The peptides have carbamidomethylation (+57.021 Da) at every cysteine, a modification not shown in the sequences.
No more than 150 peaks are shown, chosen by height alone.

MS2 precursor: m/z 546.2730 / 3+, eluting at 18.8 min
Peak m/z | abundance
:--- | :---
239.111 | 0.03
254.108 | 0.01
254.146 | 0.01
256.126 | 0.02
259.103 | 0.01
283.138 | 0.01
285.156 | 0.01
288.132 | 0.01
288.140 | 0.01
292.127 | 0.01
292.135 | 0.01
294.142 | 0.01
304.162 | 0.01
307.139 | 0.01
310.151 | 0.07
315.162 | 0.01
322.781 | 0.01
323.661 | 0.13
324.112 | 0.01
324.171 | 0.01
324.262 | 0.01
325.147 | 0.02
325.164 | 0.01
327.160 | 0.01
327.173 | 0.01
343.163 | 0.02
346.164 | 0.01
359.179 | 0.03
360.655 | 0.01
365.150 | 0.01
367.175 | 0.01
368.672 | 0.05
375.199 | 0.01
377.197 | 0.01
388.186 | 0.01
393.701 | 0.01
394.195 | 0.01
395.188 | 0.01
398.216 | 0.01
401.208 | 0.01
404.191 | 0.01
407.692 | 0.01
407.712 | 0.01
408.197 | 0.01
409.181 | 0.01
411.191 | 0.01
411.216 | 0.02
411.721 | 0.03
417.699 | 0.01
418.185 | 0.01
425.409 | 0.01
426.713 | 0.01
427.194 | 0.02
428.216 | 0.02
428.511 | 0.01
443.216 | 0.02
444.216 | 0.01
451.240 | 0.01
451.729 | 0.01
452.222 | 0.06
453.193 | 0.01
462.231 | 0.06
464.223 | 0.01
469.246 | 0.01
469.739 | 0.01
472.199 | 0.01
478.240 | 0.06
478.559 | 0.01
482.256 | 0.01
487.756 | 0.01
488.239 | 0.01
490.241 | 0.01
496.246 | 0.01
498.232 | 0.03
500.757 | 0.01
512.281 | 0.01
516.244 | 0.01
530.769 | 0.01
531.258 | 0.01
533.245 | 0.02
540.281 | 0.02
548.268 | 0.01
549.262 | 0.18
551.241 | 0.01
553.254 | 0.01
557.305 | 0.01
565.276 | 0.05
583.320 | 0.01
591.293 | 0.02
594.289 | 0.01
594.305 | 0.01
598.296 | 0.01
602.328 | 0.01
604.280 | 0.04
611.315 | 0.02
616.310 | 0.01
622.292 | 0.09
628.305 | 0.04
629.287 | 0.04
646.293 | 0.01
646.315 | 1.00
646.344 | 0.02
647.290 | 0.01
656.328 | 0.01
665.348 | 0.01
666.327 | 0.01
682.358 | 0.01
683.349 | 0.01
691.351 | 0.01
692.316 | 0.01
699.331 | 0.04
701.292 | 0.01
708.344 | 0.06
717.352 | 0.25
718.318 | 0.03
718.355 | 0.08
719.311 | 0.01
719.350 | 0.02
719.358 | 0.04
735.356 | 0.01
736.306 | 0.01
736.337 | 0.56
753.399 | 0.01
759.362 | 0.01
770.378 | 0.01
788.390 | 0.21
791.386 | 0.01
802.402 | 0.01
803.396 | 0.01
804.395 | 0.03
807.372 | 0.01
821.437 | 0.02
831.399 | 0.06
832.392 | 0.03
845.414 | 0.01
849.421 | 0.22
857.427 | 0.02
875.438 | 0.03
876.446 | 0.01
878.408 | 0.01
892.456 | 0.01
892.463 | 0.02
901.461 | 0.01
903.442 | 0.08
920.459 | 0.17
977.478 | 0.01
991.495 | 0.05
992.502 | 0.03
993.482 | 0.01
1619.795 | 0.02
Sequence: THAPASGNLAAPSSAER
Assignment confidence: 0.99
Not ruled out: -
Modifications: none
Matched intensity: 74%
Source protein: Translation initiation factor IF-2 (infB, Q9AC25)
Protein positions: 51-67
Observed mass: 1635.797 Da
Residues the ladder does not order: T1-H2, P4-A5, E16-R17
Identified fragments: 239.111 = b2, 259.103 = internal SGN, 283.138 = b6 2+, 285.156 = internal GNL, 304.162 = y2, 310.151 = b3, 323.661 = y6 2+, 343.163 = internal APSS, 359.179 = y7 2+, 368.672 = b8 2+, 375.199 = y3, 427.194 = internal PASGN, 451.240 = y9 2+, 451.729 = b10-H2O 2+, 452.222 = b10-NH3 2+, 462.231 = y4, 478.240 = b5, 496.246 = b11 2+, 540.281 = internal PASGNL, 549.262 = y5, 565.276 = b6, 604.280 = b7-H2O, 622.292 = b7, 628.305 = y6-H2O, 629.287 = y6-NH3, 646.315 = y6, 708.344 = a8, 717.352 = y7, 718.355 = y7 isotope, 719.311 = b8-NH3, 719.358 = y7 2nd isotope, 736.337 = b8, 770.378 = y8-H2O, 788.390 = y8, 832.392 = b9-NH3, 849.421 = b9, 892.463 = a10, 920.459 = b10, 991.495 = b11, 992.502 = b11 isotope

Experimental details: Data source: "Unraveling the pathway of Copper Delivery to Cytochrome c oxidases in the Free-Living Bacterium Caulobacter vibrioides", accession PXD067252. Organism of origin: Caulobacter vibrioides NA1000. The sample: strain: NA1000; material: whole cells. Peptides were generated by digestion with trypsin. Acquisition instrument: timsTOF Pro.